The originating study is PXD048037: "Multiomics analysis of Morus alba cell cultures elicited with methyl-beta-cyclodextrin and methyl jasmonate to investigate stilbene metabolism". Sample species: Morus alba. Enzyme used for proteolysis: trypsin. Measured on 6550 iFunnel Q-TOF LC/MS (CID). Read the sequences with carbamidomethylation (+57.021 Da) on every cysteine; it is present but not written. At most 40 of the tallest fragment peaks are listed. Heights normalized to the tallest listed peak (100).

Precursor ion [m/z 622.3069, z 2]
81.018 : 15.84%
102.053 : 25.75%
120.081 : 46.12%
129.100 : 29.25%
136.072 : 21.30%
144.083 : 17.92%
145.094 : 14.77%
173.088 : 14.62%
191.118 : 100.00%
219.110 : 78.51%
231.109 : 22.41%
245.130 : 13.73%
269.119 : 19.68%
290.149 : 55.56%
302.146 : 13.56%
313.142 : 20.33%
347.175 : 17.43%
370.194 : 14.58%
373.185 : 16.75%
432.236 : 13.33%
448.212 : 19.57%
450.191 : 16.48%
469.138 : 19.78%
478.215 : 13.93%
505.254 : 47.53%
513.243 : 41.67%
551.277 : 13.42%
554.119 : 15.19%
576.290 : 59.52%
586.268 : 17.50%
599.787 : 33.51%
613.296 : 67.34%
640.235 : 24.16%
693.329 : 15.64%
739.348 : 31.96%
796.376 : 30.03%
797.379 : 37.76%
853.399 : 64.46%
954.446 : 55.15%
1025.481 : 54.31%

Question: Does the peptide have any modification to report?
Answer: None.

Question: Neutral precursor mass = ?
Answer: The expression (m/z − 1.00728) × 2 evaluates to 1242.599 Da.

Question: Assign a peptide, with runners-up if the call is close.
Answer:
1. AFATGGYAAMQR (high, 90%)

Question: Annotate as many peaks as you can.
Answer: 191.118: a2 | 219.110: b2 | 613.296: parent-H2O 2+ | 853.399: y8 | 576.290: y5 | 290.149: b3 | 954.446: y9 | 1025.481: y10 | 505.254: y4 | 120.081: immonium F | 513.243: y10 2+ | 739.348: b8 | 796.376: y7 | 448.212: b5 | 373.185: b4-H2O